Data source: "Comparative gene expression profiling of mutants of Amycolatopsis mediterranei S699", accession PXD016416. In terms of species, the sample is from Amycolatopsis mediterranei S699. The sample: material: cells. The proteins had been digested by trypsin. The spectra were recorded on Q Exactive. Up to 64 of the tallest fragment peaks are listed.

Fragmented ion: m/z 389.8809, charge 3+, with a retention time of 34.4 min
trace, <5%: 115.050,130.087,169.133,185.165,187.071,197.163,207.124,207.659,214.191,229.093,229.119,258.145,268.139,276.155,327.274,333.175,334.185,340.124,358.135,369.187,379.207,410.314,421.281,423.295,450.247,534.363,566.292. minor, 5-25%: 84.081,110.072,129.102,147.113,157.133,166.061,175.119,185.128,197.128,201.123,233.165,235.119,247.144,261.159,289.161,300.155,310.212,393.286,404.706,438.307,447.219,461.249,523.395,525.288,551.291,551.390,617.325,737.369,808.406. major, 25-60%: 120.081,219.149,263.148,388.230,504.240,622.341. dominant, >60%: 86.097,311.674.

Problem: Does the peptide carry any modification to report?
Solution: No reportable modification.

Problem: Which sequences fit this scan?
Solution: VFLADPHVGGR
Match confidence: 0.99
Not ruled out: -

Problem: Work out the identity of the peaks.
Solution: {"86.097": "immonium L/I", "110.072": "immonium H", "115.050": "internal-GG", "120.081": "immonium F", "157.133": "internal-LA-CO", "175.119": "y1", "185.128": "internal-LA", "187.071": "internal-AD", "207.124": "internal-PH-CO", "219.149": "a2", "233.165": "internal-FL-CO", "235.119": "internal-PH", "247.144": "b2", "261.159": "internal-FL", "263.148": "y5++", "289.161": "y3", "300.155": "internal-LAD", "311.674": "y6++", "334.185": "internal-PHV", "369.187": "y7++", "388.230": "y4", "404.706": "y8++", "461.249": "y9++", "525.288": "y5", "622.341": "y6", "737.369": "y7", "808.406": "y8"}
Probable co-eluting peptide: KIPVLIGGGGEK (3+, m/z 389.91): y1 147.113, y2 276.155, y3 333.175, b4 438.307, y5 447.219, y6 504.240, b5 551.390, y7 617.325